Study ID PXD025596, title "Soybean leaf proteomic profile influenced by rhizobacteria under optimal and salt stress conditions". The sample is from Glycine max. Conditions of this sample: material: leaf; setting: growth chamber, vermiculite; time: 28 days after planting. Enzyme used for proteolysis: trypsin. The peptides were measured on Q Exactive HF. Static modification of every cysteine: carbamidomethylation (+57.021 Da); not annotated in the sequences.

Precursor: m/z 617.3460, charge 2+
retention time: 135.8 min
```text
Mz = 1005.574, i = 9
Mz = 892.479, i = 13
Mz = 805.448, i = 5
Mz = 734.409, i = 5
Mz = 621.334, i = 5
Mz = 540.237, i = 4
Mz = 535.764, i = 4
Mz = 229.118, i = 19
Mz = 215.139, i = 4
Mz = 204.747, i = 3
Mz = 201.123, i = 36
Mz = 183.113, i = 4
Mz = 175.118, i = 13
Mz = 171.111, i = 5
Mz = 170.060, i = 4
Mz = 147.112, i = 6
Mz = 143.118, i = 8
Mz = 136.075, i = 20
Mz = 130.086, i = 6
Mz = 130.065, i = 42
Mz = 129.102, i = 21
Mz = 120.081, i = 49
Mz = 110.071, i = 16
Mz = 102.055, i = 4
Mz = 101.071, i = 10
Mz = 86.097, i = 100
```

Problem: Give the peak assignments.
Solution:
imm L/I: 86.097
imm F: 120.081
a_2: 201.123
b_2: 229.118
y_8: 892.479
y_1: 175.118
y_9: 1005.574
internal-VA-28: 143.118
y_5: 621.334
y_7: 805.448
internal-VA: 171.111
y_6: 734.409
imm E: 102.055

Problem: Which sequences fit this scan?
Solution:
1. DILSAIFEVAR (99%)

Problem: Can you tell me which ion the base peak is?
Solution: At m/z 86.097 the ion is imm L/I, which denotes the immonium ion of leucine or isoleucine.